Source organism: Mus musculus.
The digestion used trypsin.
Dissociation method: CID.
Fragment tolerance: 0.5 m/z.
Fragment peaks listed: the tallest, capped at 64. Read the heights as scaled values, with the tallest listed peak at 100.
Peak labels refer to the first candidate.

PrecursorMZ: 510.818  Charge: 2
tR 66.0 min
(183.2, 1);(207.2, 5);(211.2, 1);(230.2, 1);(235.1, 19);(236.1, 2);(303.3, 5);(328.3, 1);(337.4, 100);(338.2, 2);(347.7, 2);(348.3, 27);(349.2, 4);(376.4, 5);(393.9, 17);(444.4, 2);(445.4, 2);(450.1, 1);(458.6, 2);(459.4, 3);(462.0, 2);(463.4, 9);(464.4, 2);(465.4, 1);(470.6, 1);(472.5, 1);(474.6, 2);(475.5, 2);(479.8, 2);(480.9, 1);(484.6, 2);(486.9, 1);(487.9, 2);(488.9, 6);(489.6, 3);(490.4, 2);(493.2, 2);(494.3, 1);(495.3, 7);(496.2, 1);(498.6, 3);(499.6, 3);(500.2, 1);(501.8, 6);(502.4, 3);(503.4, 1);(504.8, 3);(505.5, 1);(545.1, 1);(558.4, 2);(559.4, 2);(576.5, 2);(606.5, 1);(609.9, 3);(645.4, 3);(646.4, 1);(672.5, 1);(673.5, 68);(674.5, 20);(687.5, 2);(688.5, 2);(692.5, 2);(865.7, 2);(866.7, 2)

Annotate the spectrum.
376.4 -> y1 +K(+229.16) | 463.4 -> y2 +S | 576.5 -> y3 +I | 673.5 -> y4 +P | 337.4 -> y4²⁺ | 393.9 -> y5²⁺ +I | 235.1 -> b2 +AY | 348.3 -> b3 +I | 558.4 -> b5 +PI | 645.4 -> b6 +S | 207.2 -> a2 | 464.4 -> y2+i | 646.4 -> b6+i | 674.5 -> y4+i

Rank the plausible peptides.
* AYIPISK(+229.16), probability 0.99

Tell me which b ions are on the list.
b2, b3, b5 and b6.

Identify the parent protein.
Transmembrane glycoprotein NMB (Gpnmb, Q99P91), residues 219 to 225.

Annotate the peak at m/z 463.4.
The ion y2 gives the peak at m/z 463.4; it corresponds to the last 2 residues (SK), charge 1+.